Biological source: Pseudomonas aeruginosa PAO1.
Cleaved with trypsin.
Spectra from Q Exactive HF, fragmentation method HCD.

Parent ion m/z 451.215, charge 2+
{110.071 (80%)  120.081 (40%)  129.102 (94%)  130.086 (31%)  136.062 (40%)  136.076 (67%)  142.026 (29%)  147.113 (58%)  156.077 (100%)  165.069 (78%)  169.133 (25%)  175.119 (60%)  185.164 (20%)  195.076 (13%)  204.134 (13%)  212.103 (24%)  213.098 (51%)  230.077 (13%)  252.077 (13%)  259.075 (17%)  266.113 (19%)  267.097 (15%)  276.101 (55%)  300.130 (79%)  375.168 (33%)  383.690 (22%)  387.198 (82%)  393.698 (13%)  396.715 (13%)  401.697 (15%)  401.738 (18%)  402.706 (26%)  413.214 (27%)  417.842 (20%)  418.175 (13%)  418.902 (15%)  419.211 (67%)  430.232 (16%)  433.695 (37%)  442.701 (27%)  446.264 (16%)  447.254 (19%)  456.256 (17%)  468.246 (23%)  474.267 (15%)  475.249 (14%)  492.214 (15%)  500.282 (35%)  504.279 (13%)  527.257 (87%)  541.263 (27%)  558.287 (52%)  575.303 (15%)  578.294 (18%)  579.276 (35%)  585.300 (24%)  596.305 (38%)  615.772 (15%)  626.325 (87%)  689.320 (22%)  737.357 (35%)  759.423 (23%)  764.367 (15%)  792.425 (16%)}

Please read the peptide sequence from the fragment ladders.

The 2+ precursor ion, m/z 451.215, has neutral mass 900.415 Da.

y ladder (C-terminus first), start = water + proton (19.018):
y1 156.077: +137.059 = H
y2 213.098: +57.021 = G
y3 300.130: +87.032 = S
y4 413.214: +113.084 = L/I
y5 527.257: +114.043 = N
y6 626.325: +99.068 = V
Remainder from the last y ion to MH+: 275.10 = tentatively M(+15.99) + Q, order unknown

Take a proton (1.007) as the start and read the b series from the N-terminus:
b2 276.101: +275.094 = tentatively M(+15.99) + Q, order unknown
b3 375.168: +99.067 = V

Partial sequence: [gap 275.094]VNLSGH. I and L are not distinguished.

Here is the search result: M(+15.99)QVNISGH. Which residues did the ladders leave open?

M(+15.99)Q weighs 275.094, for the gap of 275.094.
The peptide's calculated mass is 900.412 Da.

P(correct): 0.99
Interpreted peaks: 156.077 = y1, 213.098 = y2, 300.130 = y3, 413.214 = y4, 527.257 = y5, 626.325 = y6, 276.101 = b2, 375.168 = b3, 737.357 = y7-NH3, 212.103 = b2-CH4SO, 259.075 = b2-NH3, 419.211 = p-CH4SO^2, 442.701 = p-NH3^2, 110.071 = immonium H